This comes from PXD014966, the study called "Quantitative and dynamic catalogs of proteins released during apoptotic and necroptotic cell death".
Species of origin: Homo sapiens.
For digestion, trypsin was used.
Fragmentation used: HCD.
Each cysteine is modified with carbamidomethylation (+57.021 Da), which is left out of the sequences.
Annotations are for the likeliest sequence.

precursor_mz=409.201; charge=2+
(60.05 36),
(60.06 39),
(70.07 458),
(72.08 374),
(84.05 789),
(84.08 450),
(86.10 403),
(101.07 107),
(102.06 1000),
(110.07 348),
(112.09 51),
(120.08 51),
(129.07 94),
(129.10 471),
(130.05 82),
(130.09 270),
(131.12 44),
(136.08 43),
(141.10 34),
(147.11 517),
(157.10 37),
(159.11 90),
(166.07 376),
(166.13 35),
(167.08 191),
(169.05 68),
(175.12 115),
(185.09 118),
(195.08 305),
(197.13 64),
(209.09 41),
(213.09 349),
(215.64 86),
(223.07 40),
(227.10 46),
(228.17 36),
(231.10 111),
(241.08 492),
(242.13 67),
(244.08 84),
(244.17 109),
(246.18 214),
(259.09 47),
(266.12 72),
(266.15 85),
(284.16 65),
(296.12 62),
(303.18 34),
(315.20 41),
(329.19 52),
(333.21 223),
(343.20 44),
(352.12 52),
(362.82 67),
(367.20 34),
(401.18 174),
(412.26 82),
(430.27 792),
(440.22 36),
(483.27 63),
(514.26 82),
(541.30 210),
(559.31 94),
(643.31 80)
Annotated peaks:
147.11 → y1+ +K
246.18 → y2+ +V
333.21 → y3+ +S
430.27 → y4+ +P
215.64 → y4++
559.31 → y5+ +E
259.09 → b2+ +EE
129.10 → y1-H2O+
130.09 → y1-NH3+
228.17 → y2-H2O+
315.20 → y3-H2O+
412.26 → y4-H2O+
541.30 → y5-H2O+
241.08 → b2-H2O+
102.06 → a1+
231.10 → a2+
157.10 → int PS-CO
167.08 → int PS-H2O
185.09 → int PS
209.09 → int EP-H2O
227.10 → int EP
266.15 → int PSV-H2O
284.16 → int PSV
60.05 → imm(S)
70.07 → imm(P)
72.08 → imm(V)
84.05 → imm(E-H2O)
84.08 → imm(K-NH3)
Best hit: EEEPSVK - 99%
Chemical formula: C34H56N8O15
Share of listed intensity explained: 66%
Bond coverage: 5 of 6
Protein match: Charged multivesicular body protein 4a (CHMP4A, Q9BY43)
Protein positions: 184-190
Protein's organism: Homo sapiens
Neutral mass: 816.387 Da
Stretches of unproven order: none